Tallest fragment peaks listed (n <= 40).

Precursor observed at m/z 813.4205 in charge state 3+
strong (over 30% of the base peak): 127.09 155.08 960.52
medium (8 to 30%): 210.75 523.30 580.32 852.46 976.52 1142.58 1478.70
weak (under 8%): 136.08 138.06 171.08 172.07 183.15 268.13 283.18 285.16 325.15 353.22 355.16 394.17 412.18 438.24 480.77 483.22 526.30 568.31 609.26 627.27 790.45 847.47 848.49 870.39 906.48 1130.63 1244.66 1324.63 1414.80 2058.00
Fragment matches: 523.30 [y5+], 580.32 [y6+], 790.45 [y8+], 847.47 [y9+], 960.52 [y10+], 480.77 [y10++], 1130.63 [y12+], 1244.66 [y13+], 1414.80 [y15+], 906.48 [y19++], 1142.58 [y25++], 155.08 [b2+], 268.13 [b3+], 325.15 [b4+], 412.18 [b5+], 483.22 [b6+], 627.27 [b8+], 1478.70 [b17+], 394.17 [b5-H2O+], 609.26 [b8-H2O+], 127.09 [a2+], 171.08 [int. P(ox)G], 172.07 [int. NG], 283.18 [int. PGK], 285.16 [int. GLN], 355.16 [int. PP(ox)GS], 438.24 [int. P(ox)GPIG], 568.31 [int. PGKDGL]
Ranked matches:
1. GPP(ox)GSAGSPGKDGLNGLP(ox)GPIGPPGPR, probability 85%
2. something unlisted, probability 15%
Mods: oxidation on P3 and oxidation on P18
Formula: C105H168N32O35
Theoretical neutral mass: 2437.2350 Da
Matched intensity: 80%
Bond coverage: 14 of 26
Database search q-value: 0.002
Neutral mass: 2437.240 Da
Residues the ladder does not order: G1-P2, G7-S8, P9-D12, G13-L14, G16-L17, P20-I21, P23-R27

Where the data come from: Sample source (organism): Mus musculus. Collagen was purified from the medium of CRISPR/Cas9 edited mouse embryonic fibroblasts lacking P4ha1 or P4ha3, and analysed by LC-MS/MS to assess proline and 4-hydroxyproline content. The design compares knockout lines with wild type cells. Sample conditions: material: purified collagen from cell culture medium. Enzymatic digestion was performed using trypsin. Acquisition details: instrument Q Exactive HF, fragmentation HCD.